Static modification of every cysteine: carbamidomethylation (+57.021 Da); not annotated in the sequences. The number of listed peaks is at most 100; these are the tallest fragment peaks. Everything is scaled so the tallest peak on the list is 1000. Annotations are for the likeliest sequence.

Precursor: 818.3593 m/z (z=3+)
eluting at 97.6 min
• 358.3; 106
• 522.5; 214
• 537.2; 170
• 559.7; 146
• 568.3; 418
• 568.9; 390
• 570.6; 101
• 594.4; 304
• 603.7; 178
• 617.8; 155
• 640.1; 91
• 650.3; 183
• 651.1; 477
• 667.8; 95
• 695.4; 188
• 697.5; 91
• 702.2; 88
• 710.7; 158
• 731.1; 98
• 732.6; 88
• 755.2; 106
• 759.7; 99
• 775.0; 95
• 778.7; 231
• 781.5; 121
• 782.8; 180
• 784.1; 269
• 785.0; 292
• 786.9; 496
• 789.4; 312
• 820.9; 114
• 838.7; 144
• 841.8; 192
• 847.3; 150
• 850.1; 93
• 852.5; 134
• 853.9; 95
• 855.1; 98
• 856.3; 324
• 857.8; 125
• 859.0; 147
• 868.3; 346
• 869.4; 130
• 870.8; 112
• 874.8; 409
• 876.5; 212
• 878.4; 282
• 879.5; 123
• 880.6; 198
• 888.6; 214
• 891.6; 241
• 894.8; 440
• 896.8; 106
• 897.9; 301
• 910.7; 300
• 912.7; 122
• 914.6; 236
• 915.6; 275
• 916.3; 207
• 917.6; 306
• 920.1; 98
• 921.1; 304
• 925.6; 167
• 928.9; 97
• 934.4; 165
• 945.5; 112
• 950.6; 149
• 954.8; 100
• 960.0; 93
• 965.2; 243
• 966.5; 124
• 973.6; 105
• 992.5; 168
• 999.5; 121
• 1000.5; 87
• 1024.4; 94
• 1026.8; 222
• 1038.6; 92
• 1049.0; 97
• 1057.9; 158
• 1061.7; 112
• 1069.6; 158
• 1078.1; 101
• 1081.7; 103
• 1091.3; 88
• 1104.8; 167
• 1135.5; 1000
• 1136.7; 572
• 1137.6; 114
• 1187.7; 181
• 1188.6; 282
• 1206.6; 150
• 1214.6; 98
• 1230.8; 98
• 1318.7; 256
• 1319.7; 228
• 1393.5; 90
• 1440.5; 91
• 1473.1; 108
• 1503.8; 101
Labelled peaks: y6 781.5; y7 868.3; y9 1038.6; y10 1135.5; y10 2+ 568.3; y15 2+ 820.9; b12 1318.7; b11-H2O 2+ 594.4; b12-H2O 2+ 651.1; y5 or b6 650.3; y7 isotope 869.4; y10 isotope 1136.7; b12 isotope 1319.7
Best hit: M[+15.9949]YS[-18.0106]VNGYTFGSLPGLSMCAEDR - 0.25; else M[+15.9949]YSVNGYT[-18.0106]FGSLPGLSMCAEDR - 0.10
The fragments leave the site open.
Measured neutral mass: 2452.056 Da

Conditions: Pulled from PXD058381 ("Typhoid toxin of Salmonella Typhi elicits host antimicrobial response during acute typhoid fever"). Taxonomy: Homo sapiens. Sample conditions: material: blood plasma, immunodepleted of 14 abundant proteins. Proteins were proteolysed with trypsin. Setup: LTQ Orbitrap Elite, CID. Low-resolution MS/MS; allow 0.5 m/z on fragment masses.